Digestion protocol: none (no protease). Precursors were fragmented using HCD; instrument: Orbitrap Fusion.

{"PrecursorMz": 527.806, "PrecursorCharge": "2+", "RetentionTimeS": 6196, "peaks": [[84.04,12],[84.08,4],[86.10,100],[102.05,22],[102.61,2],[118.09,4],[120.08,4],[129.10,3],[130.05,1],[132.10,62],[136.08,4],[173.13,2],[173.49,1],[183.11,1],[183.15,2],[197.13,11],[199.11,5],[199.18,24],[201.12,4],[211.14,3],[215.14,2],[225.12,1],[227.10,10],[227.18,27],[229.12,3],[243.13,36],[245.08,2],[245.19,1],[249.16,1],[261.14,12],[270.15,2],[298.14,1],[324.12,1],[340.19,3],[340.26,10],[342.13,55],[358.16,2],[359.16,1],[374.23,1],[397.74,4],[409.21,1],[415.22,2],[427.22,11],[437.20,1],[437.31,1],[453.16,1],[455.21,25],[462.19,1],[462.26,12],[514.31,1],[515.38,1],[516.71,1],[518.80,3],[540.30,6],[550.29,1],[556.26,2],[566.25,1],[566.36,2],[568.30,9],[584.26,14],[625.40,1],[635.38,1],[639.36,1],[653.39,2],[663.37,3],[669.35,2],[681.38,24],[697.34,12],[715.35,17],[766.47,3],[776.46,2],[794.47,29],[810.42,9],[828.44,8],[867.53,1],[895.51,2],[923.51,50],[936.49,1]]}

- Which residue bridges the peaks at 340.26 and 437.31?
  The observed gap, 97.05, agrees with the residue mass of proline (P), 97.05.

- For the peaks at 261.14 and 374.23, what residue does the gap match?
  The difference is 113.09, which corresponds to leucine or isoleucine (L/I), residue mass 113.08.

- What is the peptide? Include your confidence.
  - IILPEDIEL: 0.99

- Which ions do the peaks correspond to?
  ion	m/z
y1+	132.10
y2+	261.14
y3+	374.23
y6+	715.35
y7+	828.44
b2+	227.18
b3+	340.26
b4+	437.31
b5+	566.36
b6+	681.38
b7+	794.47
b8+	923.51
y2-H2O+	243.13
y6-H2O+	697.34
y7-H2O+	810.42
b6-H2O+	663.37
b7-H2O+	776.46
a2+	199.18
a6+	653.39
a7+	766.47
a8+	895.51
parent-H2O++	518.80
int. LP-CO	183.15
int. PE-CO	199.11
int. DI-CO	201.12
int. LP	211.14
int. PE	227.10
int. DI	229.12
int. ED	245.08
int. PED-H2O	324.12
int. LPE	340.19
int. PED	342.13
int. EDI	358.16
int. LPED	455.21
int. PEDIE	584.26
E-H2O immonium	84.04
L/I immonium	86.10
E immonium	102.05

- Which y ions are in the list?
  y1, y2, y3, y6 and y7.